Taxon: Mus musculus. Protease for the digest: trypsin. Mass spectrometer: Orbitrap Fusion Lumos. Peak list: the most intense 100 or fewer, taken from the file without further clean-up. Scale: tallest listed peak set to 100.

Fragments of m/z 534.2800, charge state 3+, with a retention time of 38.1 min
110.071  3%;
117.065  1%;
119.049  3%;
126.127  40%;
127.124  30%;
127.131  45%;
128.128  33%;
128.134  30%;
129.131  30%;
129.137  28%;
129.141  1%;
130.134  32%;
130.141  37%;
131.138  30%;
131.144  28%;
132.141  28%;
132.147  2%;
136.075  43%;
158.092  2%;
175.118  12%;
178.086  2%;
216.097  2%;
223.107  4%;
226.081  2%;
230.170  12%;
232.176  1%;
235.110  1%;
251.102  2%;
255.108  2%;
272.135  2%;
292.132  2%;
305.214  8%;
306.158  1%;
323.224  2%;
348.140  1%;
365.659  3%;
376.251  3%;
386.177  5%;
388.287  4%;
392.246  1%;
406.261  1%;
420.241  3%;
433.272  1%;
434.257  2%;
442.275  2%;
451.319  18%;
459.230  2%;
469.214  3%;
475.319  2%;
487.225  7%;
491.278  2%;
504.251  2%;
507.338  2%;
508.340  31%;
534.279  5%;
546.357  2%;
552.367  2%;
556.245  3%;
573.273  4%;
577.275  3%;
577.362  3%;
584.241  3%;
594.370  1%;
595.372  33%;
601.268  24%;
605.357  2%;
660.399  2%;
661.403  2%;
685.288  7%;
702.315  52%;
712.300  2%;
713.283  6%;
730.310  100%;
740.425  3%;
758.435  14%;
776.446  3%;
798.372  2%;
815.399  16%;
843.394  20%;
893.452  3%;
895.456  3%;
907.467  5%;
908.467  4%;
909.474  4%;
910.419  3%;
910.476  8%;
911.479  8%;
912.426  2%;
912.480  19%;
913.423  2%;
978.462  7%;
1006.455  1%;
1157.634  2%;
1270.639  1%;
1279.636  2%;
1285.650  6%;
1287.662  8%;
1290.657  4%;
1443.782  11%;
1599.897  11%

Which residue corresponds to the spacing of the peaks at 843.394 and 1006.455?
The gap amounts to 163.061; the matching residue is tyrosine (Y) at residue mass 163.063.

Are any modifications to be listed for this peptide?
Modified: yes (a TMTpro tag on K11).

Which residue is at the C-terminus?
K (lysine).

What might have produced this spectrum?
RDNTNEIYSGK(tmtpro)
Confidence: 0.99

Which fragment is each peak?
451.319	y1
508.340	y2
595.372	y3
758.435	y4
272.135	b2
386.177	b3
487.225	b4
601.268	b5
730.310	b6
365.659	b6++
843.394	b7
1006.455	b8
577.362	y3-H2O
740.425	y4-H2O
255.108	b2-NH3
469.214	b4-H2O
235.110	b4-H2O++
584.241	b5-NH3
292.132	b5-H2O++
712.300	b6-H2O
713.283	b6-NH3
459.230	a4
573.273	a5
702.315	a6
815.399	a7
978.462	a8
534.279	prec+++
216.097	int NT
223.107	int YS-CO
251.102	int YS
136.075	imm. Y
305.214	intact tag
126.127	tag reporter
127.124	tag reporter
127.131	tag reporter
128.128	tag reporter
128.134	tag reporter
129.131	tag reporter
129.137	tag reporter
129.141	tag reporter
130.134	tag reporter
130.141	tag reporter
131.138	tag reporter
131.144	tag reporter
132.141	tag reporter
132.147	tag reporter

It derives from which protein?
Integrin beta-1 (Itgb1, P09055), residues 541 to 551.